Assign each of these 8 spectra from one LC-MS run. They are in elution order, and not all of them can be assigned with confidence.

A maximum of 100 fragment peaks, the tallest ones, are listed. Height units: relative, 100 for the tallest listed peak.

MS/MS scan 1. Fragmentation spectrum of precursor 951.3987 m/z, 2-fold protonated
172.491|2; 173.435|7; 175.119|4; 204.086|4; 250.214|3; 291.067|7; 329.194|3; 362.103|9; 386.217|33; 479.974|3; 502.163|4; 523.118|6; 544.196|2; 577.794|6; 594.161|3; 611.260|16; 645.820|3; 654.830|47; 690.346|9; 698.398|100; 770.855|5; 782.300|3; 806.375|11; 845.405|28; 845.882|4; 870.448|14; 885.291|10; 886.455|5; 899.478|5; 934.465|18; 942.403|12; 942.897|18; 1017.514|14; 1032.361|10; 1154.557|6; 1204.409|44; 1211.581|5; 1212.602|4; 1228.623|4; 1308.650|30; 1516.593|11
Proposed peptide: C[+58.0055]EAC[+58.0055]APGHFGDPSKPGGR, 90%
Peaks accounted for:
175.119,y1
386.217,y4
698.398,y7
870.448,y9
1017.514,y10
577.794,y11^2+
1308.650,y13
654.830,y13^2+
690.346,y14^2+
770.855,y15^2+
806.375,y16^2+
291.067,b2
362.103,b3
523.118,b4
594.161,b5
885.291,b8
1032.361,b9
1204.409,b11
1516.593,b14
645.820,y13-18^2+
942.403,p-18^2+
942.897,p-17^2+
611.260,int. PGHFGD

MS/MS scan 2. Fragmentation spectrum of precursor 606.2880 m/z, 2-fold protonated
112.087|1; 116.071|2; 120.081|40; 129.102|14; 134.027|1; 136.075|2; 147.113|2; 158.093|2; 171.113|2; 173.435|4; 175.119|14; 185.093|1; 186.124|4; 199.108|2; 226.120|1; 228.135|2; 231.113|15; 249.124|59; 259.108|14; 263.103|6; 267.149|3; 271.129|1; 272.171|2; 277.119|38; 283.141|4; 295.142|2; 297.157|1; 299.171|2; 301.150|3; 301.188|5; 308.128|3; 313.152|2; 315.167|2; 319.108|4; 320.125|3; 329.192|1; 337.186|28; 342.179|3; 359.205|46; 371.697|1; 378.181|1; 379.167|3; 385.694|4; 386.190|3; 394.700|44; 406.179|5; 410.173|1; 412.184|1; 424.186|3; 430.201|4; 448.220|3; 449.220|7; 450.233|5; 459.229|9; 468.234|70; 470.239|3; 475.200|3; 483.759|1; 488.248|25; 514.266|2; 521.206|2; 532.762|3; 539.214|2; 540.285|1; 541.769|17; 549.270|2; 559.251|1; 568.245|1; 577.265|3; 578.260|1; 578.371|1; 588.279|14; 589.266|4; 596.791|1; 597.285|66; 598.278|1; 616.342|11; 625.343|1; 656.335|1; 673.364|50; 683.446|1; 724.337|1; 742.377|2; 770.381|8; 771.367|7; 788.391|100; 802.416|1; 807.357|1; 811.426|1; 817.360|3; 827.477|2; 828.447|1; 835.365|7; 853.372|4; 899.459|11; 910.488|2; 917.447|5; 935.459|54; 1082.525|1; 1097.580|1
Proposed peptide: EFNPFVTSDR, 65% or other, 35%
Peaks accounted for:
175.119,y1
935.459,y8
468.234,y8^2+
1082.525,y9
541.769,y9^2+
277.119,b2
158.093,y1-17
917.447,y8-18
459.229,y8-18^2+
532.762,y9-18^2+
259.108,b2-18
249.124,a2
597.285,p-18^2+
112.087,imm(R-17)
120.081,imm(F)

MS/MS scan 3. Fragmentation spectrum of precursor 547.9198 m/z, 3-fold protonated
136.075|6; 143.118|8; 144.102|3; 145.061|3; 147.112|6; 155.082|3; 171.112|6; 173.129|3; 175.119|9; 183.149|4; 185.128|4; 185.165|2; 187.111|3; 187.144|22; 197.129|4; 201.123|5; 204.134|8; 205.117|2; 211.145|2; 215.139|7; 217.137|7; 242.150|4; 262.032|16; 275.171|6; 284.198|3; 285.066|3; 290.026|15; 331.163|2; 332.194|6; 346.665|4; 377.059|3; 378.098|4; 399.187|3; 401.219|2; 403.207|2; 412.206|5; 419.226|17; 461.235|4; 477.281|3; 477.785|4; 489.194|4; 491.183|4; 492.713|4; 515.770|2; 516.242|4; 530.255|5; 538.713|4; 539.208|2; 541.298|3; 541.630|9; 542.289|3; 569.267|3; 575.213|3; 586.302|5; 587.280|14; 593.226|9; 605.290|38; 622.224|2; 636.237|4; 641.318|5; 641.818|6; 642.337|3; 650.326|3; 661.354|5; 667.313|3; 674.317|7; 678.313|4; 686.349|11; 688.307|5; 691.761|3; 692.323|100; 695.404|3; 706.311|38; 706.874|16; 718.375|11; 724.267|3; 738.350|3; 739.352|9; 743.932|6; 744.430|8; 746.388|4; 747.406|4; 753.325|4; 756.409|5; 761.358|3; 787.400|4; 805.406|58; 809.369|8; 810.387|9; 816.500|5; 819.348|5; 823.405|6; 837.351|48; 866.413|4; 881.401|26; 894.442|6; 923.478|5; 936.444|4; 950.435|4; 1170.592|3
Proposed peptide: SKDTC[+58.0055]IMISGESGAGK, 90%
Peaks accounted for:
147.112,y1
204.134,y2
275.171,y3
332.194,y4
419.226,y5
605.290,y7
692.323,y8
346.665,y8^2+
805.406,y9
403.207,y9^2+
936.444,y10
331.163,b3
593.226,b5
706.311,b6
837.351,b7
950.435,b8
187.111,y2-17
401.219,y5-18
530.255,y6-18
587.280,y7-18
674.317,y8-18
787.400,y9-18
575.213,b5-18
819.348,b7-18
678.313,a6
145.061,int. SG
173.129,int. IS-28
201.123,int. IS
378.098,int. DTC[+58.0055]
491.183,int. DTC[+58.0055]I

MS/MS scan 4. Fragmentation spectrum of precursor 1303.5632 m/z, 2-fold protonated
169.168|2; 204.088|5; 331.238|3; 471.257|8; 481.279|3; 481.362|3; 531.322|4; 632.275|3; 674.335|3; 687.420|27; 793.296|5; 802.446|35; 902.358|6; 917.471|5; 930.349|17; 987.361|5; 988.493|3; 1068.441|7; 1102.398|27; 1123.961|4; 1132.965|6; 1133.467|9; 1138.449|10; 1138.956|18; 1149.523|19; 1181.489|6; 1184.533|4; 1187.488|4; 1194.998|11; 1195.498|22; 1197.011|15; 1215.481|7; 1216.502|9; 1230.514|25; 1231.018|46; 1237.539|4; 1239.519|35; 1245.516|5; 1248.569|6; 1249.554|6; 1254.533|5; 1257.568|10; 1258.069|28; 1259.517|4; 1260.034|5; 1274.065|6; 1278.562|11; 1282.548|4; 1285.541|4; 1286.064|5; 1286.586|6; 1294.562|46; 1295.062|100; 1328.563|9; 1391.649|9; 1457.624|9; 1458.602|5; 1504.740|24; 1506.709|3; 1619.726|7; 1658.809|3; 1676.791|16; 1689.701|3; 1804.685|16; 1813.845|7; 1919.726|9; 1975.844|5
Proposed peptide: VNKEC[+58.0055]C[+58.0055]HGDLLEC[+58.0055]ADDRAELAK, 90%
Peaks accounted for:
331.238,y3
531.322,y5
687.420,y6
802.446,y7
917.471,y8
1149.523,y10
1278.562,y11
1391.649,y12
1504.740,y13
1676.791,y15
1813.845,y16
1068.441,y18^2+
1132.965,y19^2+
1197.011,y20^2+
471.257,b4
632.275,b5
793.296,b6
930.349,b7
987.361,b8
1102.398,b9
1215.481,b10
1328.563,b11
1457.624,b12
1804.685,b15
1919.726,b16
1138.449,b19^2+
1194.998,b20^2+
1230.514,b21^2+
1123.961,y19-18^2+
1245.516,y21-17^2+
902.358,a7
1187.488,a10
1294.562,p-18^2+
1295.062,p-17^2+
1133.467,y19^2+ isotope
1138.956,b19^2+ isotope
1195.498,b20^2+ isotope
1216.502,b10 isotope
1231.018,b21^2+ isotope

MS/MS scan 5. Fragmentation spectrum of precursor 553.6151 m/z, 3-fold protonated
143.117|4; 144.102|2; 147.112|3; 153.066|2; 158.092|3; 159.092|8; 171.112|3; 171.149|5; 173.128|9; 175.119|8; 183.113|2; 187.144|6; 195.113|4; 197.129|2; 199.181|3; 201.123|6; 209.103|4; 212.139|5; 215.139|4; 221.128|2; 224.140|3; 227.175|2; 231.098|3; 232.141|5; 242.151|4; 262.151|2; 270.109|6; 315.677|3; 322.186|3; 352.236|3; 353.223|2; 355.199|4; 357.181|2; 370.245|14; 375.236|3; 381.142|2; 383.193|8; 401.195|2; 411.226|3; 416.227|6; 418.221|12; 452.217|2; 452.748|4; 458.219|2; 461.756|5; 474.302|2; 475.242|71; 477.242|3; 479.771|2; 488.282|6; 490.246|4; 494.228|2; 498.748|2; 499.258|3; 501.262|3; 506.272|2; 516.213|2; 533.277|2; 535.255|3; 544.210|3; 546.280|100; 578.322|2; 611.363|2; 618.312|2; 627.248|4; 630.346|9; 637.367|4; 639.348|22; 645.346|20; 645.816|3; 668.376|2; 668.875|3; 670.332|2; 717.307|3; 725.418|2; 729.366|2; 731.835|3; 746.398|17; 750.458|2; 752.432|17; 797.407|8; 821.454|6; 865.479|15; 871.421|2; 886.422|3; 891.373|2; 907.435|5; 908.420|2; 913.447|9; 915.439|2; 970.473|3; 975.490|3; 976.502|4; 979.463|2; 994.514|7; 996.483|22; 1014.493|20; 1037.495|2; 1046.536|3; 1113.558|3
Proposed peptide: KLQPGDLC[+58.0055]TVAGWGR, 90%
Peaks accounted for:
175.119,y1
232.141,y2
418.221,y3
475.242,y4
546.280,y5
645.346,y6
746.398,y7
370.245,b3
639.348,b6
752.432,b7
913.447,b8
1014.493,b9
1113.558,b10
158.092,y1-17
401.195,y3-17
458.219,y4-17
729.366,y7-17
352.236,b3-18
353.223,b3-17
996.483,b9-18
498.748,b9-18^2+
143.117,int. VA-28
171.112,int. VA
173.128,int. TV-28
183.113,int. TV-18
201.123,int. TV
242.151,int. LQ
270.109,int. PGD
383.193,int. PGDL
544.210,int. PGDLC[+58.0055]
159.092,imm(W)

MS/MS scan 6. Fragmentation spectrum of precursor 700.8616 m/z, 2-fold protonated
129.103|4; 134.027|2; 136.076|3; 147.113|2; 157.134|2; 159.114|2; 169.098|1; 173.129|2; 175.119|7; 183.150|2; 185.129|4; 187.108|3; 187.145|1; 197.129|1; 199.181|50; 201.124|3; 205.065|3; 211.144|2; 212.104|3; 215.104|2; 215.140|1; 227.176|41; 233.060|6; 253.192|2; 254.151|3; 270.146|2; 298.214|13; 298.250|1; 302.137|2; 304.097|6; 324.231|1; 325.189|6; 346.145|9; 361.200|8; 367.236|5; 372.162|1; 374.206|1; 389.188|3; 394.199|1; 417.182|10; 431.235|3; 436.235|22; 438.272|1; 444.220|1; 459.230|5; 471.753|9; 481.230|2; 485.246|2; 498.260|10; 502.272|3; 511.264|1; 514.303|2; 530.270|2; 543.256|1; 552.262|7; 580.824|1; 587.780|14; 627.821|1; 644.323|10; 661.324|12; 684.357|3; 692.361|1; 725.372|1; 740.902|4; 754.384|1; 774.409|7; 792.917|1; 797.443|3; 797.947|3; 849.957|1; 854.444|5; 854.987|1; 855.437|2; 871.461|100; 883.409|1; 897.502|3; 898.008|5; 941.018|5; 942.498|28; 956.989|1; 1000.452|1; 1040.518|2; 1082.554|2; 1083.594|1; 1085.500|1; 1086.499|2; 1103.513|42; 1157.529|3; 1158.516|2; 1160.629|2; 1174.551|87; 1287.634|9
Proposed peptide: ILAC[+58.0055]APLYHWR, 90%
Peaks accounted for:
175.119,y1
361.200,y2
498.260,y3
661.324,y4
774.409,y5
871.461,y6
436.235,y6^2+
942.498,y7
471.753,y7^2+
1103.513,y8
552.262,y8^2+
1174.551,y9
587.780,y9^2+
1287.634,y10
644.323,y10^2+
227.176,b2
298.214,b3
459.230,b4
530.270,b5
481.230,y3-17
1157.529,y9-17
199.181,a2
431.235,a4
502.272,a5
157.134,int. LA-28
169.098,int. AP
183.150,int. PL-28
185.129,int. LA
205.065,int. AC[+58.0055]-28
211.144,int. PL
233.060,int. AC[+58.0055]
304.097,int. AC[+58.0055]A
346.145,int. LAC[+58.0055]
374.206,int. PLY
417.182,int. LAC[+58.0055]A
511.264,int. PLYH
136.076,imm(Y)
1158.516,y9-17 isotope

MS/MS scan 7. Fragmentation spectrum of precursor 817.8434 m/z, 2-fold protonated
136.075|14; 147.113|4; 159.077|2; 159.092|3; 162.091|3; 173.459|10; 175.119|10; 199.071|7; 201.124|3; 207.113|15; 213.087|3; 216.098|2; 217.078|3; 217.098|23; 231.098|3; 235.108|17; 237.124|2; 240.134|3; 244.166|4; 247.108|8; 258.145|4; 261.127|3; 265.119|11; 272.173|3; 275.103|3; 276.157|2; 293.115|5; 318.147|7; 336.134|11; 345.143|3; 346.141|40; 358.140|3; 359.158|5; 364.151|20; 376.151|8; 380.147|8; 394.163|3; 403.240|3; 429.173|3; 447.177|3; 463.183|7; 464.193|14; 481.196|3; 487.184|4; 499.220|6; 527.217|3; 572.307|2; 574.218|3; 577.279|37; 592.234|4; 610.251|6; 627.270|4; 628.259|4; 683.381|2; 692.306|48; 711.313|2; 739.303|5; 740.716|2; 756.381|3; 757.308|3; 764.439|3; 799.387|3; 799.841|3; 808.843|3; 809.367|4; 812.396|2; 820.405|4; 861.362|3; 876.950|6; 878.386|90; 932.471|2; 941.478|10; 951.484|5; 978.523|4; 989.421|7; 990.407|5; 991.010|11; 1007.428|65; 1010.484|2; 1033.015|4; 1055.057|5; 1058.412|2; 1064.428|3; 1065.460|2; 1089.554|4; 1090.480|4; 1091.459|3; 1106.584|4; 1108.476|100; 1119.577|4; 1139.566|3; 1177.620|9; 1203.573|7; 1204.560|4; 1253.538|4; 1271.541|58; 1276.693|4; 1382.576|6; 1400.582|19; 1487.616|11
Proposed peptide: FSEYTEWDLQC[+58.0055]R, 90%
Peaks accounted for:
175.119,y1
336.134,y2
464.193,y3
577.279,y4
692.306,y5
878.386,y6
1007.428,y7
1108.476,y8
1271.541,y9
1400.582,y10
1487.616,y11
235.108,b2
364.151,b3
527.217,b4
628.259,b5
757.308,b6
1058.412,b8
861.362,y6-17
989.421,y7-18
990.407,y7-17
1091.459,y8-17
1253.538,y9-18
627.270,y9-18^2+
1382.576,y10-18
217.098,b2-18
346.141,b3-18
610.251,b5-18
207.113,a2
499.220,a4
808.843,p-18^2+
199.071,int. SE-18
213.087,int. TE-18
217.078,int. SE
231.098,int. TE
237.124,int. YT-28
247.108,int. YT-18
265.119,int. YT
275.103,int. EY-18
293.115,int. EY
376.151,int. EYT-18
380.147,int. SEY
394.163,int. EYT
481.196,int. SEYT
136.075,imm(Y)
159.092,imm(W)

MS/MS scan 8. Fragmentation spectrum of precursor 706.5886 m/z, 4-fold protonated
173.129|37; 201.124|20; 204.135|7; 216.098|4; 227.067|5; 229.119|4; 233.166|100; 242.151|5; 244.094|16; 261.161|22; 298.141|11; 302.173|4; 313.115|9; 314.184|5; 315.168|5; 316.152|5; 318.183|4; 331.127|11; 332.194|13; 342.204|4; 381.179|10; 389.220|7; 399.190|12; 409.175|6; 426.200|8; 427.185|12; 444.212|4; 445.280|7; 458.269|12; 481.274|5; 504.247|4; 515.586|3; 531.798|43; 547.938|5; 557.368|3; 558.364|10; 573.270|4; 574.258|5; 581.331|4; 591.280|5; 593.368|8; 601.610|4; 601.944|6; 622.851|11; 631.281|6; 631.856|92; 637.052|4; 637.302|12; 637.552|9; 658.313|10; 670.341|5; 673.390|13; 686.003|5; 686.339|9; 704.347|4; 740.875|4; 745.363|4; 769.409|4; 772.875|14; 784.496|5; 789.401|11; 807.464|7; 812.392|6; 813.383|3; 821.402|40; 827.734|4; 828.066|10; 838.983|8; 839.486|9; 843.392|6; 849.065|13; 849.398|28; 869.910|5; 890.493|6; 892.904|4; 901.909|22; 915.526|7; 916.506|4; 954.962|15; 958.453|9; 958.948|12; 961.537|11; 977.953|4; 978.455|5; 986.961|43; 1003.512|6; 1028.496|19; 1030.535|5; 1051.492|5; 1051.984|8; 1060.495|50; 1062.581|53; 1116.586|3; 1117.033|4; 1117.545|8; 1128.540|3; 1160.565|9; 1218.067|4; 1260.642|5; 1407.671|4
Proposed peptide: FIQDSIFGLC[+58.0055]PHM[+15.9949]TEDNKDLIQGK, 90%
Peaks accounted for:
204.135,y2
332.194,y3
445.280,y4
558.364,y5
673.390,y6
915.526,y8
458.269,y8^2+
1260.642,y11
772.875,y13^2+
515.586,y13^3+
821.402,y14^2+
547.938,y14^3+
901.909,y15^2+
601.610,y15^3+
958.453,y16^2+
986.961,y17^2+
658.313,y17^3+
1060.495,y18^2+
1117.033,y19^2+
1160.565,y20^2+
1218.067,y21^2+
261.161,b2
389.220,b3
504.247,b4
591.280,b5
314.184,y3-18
315.168,y3-17
740.875,y13-64^2+
789.401,y14-64^2+
869.910,y15-64^2+
892.904,y15-18^2+
954.962,y17-64^2+
977.953,y17-18^2+
978.455,y17-17^2+
1028.496,y18-64^2+
1051.492,y18-18^2+
1051.984,y18-17^2+
573.270,b5-18
574.258,b5-17
233.166,a2
173.129,int. SI-28
201.124,int. SI
216.098,int. QD-28
229.119,int. DL
242.151,int. IQ
244.094,int. QD
298.141,int. DSI-18
313.115,int. QDS-18
316.152,int. DSI
318.183,int. IFG
331.127,int. QDS
342.204,int. DLI
444.212,int. IQDS
601.944,y15^3+ isotope
958.948,y16^2+ isotope
1117.545,y19^2+ isotope

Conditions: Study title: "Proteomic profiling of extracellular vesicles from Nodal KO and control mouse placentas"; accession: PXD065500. Organism of origin: Mus musculus. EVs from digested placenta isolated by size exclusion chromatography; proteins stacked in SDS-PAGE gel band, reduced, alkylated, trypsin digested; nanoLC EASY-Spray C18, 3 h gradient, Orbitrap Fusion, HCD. Sample details: material: placental extracellular vesicles; time: embryonic day 10.5; extract: size exclusion chromatography EVs, gel band. Digested with trypsin. The measurements were made on Orbitrap Fusion.